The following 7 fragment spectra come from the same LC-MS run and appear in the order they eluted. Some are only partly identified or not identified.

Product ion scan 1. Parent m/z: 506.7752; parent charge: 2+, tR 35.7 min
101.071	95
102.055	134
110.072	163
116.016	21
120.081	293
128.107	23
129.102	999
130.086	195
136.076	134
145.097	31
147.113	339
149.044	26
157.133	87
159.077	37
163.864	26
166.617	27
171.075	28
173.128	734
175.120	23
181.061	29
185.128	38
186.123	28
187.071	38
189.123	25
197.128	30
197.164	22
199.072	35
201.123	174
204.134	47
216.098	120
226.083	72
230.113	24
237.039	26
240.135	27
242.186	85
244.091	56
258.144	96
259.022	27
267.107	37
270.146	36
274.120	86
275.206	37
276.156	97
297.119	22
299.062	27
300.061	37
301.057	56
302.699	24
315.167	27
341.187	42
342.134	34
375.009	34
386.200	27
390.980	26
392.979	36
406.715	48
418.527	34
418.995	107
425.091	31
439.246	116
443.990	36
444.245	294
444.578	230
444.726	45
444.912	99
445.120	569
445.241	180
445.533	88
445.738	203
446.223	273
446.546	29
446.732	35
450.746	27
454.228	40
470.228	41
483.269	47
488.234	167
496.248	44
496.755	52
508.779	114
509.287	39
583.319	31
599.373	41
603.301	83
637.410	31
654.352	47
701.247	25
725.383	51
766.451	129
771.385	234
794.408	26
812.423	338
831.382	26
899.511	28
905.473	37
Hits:
1. SISAALEH[+57.0215]K | 70%
2. something else | 30%
Measured neutral mass: 1011.536 Da
Matched peaks:
  102.055 imm E
  110.072 imm H
  129.102 y1-H2O
  130.086 y1-NH3
  147.113 y1
  173.128 a2
  201.123 b2
  230.113 int. SAA
  270.146 b3-H2O
  341.187 y2
  406.715 y7^2+
  470.228 y3
  583.319 y4
  654.352 y5
  725.383 y6
  794.408 y7-H2O
  812.423 y7

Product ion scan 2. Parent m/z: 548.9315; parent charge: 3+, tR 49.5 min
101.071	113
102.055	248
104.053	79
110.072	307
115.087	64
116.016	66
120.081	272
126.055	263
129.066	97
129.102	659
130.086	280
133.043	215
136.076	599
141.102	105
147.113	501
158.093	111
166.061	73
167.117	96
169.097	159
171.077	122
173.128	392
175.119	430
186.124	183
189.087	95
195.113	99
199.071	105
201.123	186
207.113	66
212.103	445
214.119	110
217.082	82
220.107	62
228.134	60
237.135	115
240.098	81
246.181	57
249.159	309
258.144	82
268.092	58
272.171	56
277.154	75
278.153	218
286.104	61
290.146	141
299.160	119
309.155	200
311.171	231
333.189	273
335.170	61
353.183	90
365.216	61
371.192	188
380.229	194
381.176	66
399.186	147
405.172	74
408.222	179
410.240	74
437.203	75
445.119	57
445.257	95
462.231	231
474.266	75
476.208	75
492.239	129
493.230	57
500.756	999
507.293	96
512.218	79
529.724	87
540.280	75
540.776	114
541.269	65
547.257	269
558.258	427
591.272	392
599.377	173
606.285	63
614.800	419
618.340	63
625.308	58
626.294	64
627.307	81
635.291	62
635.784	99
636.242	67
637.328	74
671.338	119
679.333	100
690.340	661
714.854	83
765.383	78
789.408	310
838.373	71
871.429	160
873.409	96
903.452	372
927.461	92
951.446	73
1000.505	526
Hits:
1. ESSLLNQH[+57.0215]AC[+57.0215]AVMK | 75%
2. something else | 25%
Measured neutral mass: 1643.773 Da
Matched peaks:
  101.071 imm Q
  102.055 a1
  104.053 imm M
  110.072 imm H
  129.102 y1-H2O
  130.086 y1-NH3
  133.043 imm C(cam)
  147.113 y1
  189.087 a2
  199.071 b2-H2O
  217.082 b2
  278.153 y2
  286.104 b3-H2O
  399.186 b4-H2O
  437.203 y7^2+
  558.258 y9^2+
  606.285 y10-NH3^2+
  614.800 y10^2+
  671.338 y11^2+
  679.333 y6
  714.854 y12^2+
  873.409 y7

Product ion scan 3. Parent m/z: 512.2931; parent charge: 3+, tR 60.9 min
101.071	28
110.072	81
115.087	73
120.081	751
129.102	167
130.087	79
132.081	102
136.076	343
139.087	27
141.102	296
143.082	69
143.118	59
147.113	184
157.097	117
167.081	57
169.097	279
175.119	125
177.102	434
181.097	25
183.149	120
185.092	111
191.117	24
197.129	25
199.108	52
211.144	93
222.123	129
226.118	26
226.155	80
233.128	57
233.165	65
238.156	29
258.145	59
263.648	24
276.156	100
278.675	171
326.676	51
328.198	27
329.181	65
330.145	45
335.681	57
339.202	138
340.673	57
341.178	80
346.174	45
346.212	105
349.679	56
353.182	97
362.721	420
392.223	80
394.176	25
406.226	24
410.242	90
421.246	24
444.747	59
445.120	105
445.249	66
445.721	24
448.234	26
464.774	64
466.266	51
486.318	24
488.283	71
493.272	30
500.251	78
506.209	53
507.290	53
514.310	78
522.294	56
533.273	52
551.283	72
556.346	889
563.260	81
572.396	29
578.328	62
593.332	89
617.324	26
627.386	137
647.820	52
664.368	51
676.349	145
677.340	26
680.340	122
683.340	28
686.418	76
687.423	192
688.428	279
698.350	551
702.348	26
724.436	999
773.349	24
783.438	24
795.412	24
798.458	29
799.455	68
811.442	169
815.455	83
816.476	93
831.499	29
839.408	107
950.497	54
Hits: no confident match
Measured neutral mass: 1533.857 Da

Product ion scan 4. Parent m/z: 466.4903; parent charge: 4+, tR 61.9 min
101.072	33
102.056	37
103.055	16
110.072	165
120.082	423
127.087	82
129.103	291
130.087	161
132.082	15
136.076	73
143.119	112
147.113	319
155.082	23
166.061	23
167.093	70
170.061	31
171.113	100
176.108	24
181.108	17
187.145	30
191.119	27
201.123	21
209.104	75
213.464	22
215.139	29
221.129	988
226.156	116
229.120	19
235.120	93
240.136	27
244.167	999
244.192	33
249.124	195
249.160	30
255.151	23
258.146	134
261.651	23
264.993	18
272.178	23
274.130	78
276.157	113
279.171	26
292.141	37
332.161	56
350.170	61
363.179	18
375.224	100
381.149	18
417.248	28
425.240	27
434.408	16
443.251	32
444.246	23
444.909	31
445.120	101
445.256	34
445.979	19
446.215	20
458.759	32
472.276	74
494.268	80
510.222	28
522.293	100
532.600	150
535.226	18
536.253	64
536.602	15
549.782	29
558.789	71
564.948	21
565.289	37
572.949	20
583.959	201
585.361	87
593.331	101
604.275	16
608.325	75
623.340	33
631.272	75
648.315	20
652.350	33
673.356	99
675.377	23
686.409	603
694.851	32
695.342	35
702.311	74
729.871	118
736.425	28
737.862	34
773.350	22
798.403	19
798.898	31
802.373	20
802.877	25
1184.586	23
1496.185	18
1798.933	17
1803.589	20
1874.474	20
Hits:
1. LGPHAGDVEGH[+57.0215]LSFLEK | 70%
2. something else | 30%
Measured neutral mass: 1861.932 Da
Matched peaks:
  102.056 imm E
  110.072 imm H
  120.082 imm F
  129.103 y1-H2O
  130.087 y1-NH3
  143.119 a2
  147.113 y1
  171.113 b2
  258.146 y2-H2O
  276.157 y2
  292.141 int. GPH
  363.179 int. GPHA
  494.268 y8^2+
  532.600 y14^3+
  549.782 y9-H2O^2+
  558.789 y9^2+
  564.948 y15^3+
  572.949 b16^3+
  583.959 y16^3+
  608.325 y10^2+
  623.340 y5
  648.315 b7
  729.871 y13^2+
  736.425 y6
  737.862 b14^2+
  798.403 y14^2+
  798.898 y14^2+ isotope

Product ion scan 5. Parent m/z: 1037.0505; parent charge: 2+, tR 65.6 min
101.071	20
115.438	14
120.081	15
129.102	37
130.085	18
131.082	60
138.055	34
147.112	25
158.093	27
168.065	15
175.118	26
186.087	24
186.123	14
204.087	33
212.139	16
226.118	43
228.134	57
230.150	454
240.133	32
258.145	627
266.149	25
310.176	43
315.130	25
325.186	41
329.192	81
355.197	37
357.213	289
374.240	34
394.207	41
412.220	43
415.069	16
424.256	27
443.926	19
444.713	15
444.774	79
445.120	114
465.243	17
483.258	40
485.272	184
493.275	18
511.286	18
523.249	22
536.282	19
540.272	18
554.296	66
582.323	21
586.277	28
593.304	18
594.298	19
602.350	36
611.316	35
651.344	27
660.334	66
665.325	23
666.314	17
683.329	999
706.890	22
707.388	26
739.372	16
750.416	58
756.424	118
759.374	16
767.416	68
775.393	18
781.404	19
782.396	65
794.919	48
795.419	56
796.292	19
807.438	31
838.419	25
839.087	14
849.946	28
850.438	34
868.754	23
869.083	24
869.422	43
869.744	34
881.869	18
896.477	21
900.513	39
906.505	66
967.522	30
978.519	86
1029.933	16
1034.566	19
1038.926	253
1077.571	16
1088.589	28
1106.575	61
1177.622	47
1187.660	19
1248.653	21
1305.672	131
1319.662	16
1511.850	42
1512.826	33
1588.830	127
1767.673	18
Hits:
1. [+57.0215]-TVVQPSVGAAAGPVVPPC[+57.0215]PGR | 75%
2. something else | 25%
Measured neutral mass: 2072.086 Da
Matched peaks:
  101.071 imm Q
  131.082 a1
  158.093 y1-NH3
  175.118 y1
  226.118 int. QP
  228.134 int. VQ
  230.150 a2
  240.133 b2-H2O
  258.145 b2
  325.186 int. VQP
  329.192 y3
  357.213 b3
  412.220 int. VQPS
  424.256 int. VVQP
  483.258 int. PSVGAA
  485.272 b4
  582.323 b5
  586.277 y5
  651.344 b6-H2O
  683.329 y6
  750.416 b7-H2O
  782.396 y7
  794.919 y17^2+
  795.419 y17^2+ isotope
  807.438 b8-H2O
  849.946 y18-H2O^2+
  850.438 y18-NH3^2+
  896.477 b9
  967.522 b10
  978.519 y9
  1077.571 b12-H2O
  1106.575 y11
  1177.622 y12
  1248.653 y13
  1305.672 y14
  1588.830 y17

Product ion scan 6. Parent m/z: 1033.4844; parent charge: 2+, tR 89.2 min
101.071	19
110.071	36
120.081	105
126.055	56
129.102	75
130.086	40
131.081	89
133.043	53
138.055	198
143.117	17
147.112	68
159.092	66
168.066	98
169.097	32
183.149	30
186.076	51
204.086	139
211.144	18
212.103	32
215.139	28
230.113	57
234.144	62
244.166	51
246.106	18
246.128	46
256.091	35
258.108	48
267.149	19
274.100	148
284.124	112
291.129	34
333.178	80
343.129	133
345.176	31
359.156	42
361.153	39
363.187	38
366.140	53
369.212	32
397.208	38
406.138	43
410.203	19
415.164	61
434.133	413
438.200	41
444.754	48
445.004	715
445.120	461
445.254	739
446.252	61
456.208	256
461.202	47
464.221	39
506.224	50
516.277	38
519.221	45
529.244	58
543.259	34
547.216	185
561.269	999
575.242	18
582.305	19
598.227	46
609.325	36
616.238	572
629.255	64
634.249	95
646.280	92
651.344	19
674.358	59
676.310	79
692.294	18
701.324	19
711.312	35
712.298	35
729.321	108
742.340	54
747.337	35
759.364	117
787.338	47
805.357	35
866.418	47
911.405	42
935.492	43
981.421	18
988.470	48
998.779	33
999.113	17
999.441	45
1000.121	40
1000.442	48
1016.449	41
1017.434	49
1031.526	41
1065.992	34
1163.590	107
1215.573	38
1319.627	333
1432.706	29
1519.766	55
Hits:
1. [+57.0215]-TDC[+57.0215]LSLPSFENAIPMGEK | 75%
2. something else | 25%
Measured neutral mass: 2064.954 Da
Matched peaks:
  120.081 imm F
  129.102 y1-H2O
  130.086 y1-NH3
  131.081 a1
  133.043 imm C(cam)
  147.112 y1
  246.106 a2
  256.091 b2-H2O
  274.100 b2
  333.178 y3
  361.153 int. C[+57.0215]LS
  406.138 a3
  415.164 int. PMGE
  434.133 b3
  461.202 int. PSFE
  464.221 y4
  519.221 a4
  543.259 y5-H2O
  547.216 b4
  561.269 y5
  575.242 int. PSFEN
  616.238 b5-H2O
  634.249 b5
  646.280 int. PSFENA
  674.358 y6
  729.321 b6-H2O
  747.337 b6
  988.470 y9
  1319.627 y12
  1432.706 y13
  1519.766 y14

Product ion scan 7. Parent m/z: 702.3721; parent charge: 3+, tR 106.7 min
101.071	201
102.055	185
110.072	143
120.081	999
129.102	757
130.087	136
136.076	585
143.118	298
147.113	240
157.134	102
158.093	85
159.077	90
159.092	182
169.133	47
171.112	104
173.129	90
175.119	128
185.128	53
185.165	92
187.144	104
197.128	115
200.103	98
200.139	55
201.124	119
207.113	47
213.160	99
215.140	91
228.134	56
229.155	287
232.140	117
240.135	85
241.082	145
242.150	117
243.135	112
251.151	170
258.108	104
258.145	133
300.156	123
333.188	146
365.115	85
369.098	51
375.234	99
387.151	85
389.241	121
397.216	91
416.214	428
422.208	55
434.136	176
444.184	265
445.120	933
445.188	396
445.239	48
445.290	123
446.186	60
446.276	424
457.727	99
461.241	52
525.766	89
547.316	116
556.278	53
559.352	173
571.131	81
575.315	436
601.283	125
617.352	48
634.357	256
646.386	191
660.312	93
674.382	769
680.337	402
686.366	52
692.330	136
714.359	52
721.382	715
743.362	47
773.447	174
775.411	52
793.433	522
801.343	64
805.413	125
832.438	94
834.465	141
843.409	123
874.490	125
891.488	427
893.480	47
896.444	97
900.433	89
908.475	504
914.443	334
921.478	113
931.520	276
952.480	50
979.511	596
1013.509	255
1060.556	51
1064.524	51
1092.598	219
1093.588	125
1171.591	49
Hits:
1. ITEEQLEAVIADFSGLLEK | 99%
Modifications: none
Bond coverage: 13 of 18
Measured neutral mass: 2104.094 Da
Specificity: one end was not made by the enzyme
Residues the ladder does not order: I1-T2, E3-Q5, G15-L16, L17-E18
Matched peaks:
  101.071 imm Q
  102.055 imm E
  120.081 imm F
  129.102 y1-H2O
  130.087 y1-NH3
  147.113 y1
  187.144 a2
  197.128 b2-H2O
  215.140 b2
  258.145 y2-H2O
  300.156 int. EAV
  387.151 int. EEQ
  389.241 y3
  559.352 y5
  601.283 b5
  646.386 y6
  714.359 b6
  793.433 y7
  843.409 b7
  896.444 b8-H2O
  908.475 y8
  914.443 b8
  979.511 y9
  1013.509 b9
  1092.598 y10

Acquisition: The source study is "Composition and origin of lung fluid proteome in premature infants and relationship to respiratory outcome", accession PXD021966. In terms of species, the sample is from Homo sapiens. Experimental condition: material: blood plasma; clinical group: intubated premature infant with lung injury. The protein sample was treated with trypsin for digestion. Fragment spectra were generated by HCD and measured on Q Exactive.